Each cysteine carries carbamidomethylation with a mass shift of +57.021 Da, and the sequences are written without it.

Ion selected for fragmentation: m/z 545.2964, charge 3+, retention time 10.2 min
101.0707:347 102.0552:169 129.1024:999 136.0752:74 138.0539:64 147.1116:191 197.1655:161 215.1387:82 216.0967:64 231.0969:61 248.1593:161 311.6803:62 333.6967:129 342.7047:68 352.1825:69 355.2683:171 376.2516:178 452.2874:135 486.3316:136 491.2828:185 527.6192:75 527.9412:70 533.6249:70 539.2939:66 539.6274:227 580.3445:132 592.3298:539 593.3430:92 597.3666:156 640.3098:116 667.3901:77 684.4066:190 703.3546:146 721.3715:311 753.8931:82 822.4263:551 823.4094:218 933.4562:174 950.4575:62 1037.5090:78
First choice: KLLNQSQTETDKTK [confident, 99%]
Theoretical neutral mass: 1632.8683 Da
Precursor error: -0.5 ppm
Share of listed intensity explained: 81%
Bonds covered: 10 of 13
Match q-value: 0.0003
Source protein: Oligopeptide-binding protein OppA (oppA, P24141)
Taxon: Bacillus subtilis
Precursor neutral mass: 1632.867 Da
Annotation:
ion	m/z
immonium Q	101.0707
immonium E	102.0552
y1-H2O	129.1024
y1	147.1116
int. QS	216.0967
int. TE	231.0969
y2	248.1593
b6-H2O++	333.6967
b6++	342.7047
y6-H2O++	352.1825
b3	355.2683
y3	376.2516
b4-NH3	452.2874
y4	491.2828
precursor-H2O+++	539.2939
precursor-NH3+++	539.6274
b5-NH3	580.3445
y5	592.3298
b5	597.3666
y11++	640.3098
b6	684.4066
y6-H2O	703.3546
y6	721.3715
y7	822.4263
y8-NH3	933.4562
y9	1037.5090

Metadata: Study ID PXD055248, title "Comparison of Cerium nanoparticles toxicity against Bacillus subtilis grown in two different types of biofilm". The specimen is from Bacillus subtilis. Sample conditions: strain: NCIB3610. The sample was digested using trypsin. Data were collected on Q Exactive.